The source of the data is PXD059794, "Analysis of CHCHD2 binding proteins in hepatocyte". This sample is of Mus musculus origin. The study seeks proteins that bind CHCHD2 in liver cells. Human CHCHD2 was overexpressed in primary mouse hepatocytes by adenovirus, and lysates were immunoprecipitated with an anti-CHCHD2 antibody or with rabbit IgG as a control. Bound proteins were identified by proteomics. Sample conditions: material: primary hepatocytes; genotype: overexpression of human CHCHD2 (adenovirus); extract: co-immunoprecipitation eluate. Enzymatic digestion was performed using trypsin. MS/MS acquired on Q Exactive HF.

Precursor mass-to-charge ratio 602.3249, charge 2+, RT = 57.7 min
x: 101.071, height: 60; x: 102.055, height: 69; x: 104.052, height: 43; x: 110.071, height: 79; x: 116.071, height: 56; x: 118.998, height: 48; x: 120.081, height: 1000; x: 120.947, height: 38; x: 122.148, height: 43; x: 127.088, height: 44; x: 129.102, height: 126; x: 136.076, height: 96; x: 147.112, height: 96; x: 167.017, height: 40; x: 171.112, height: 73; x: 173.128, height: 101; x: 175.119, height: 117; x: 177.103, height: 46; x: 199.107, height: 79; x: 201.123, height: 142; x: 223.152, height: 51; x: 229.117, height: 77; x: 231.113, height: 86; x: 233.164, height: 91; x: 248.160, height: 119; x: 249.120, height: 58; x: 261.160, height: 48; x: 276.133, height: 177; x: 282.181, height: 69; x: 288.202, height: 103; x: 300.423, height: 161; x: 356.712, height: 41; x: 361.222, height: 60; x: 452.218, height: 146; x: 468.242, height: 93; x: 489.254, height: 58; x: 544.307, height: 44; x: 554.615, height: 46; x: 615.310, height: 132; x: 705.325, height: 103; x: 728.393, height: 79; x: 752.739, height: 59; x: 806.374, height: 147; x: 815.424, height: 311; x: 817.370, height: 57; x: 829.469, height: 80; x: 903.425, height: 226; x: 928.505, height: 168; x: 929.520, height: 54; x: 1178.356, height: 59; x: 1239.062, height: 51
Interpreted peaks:
147.112	y1 +K
248.160	y2 +T
468.242	y4 +GY
615.310	y5 +F
728.393	y6 +L
815.424	y7 +S
928.505	y8 +L
276.133	b3 +AGF
129.102	y1-H2O
101.071	a2
173.128	internal-LS-CO
201.123	internal-LS
233.164	internal-FL-CO
261.160	internal-FL
120.081	F immonium
136.076	Y immonium
Call: AGFLSLFGYTK
Match confidence: high, 99%
Modified residues: none
Elemental formula: C59H86N12O15
Backbone bonds with an ion: 7 of 10
Protein: 7-alpha-hydroxycholest-4-en-3-one 12-alpha-hydroxylase (Cyp8b1, O88962)
Residues: 179-189
Protein's organism: Mus musculus
Precursor neutral mass: 1202.635 Da
Residues whose order the peaks leave open: A1-F3, G8-Y9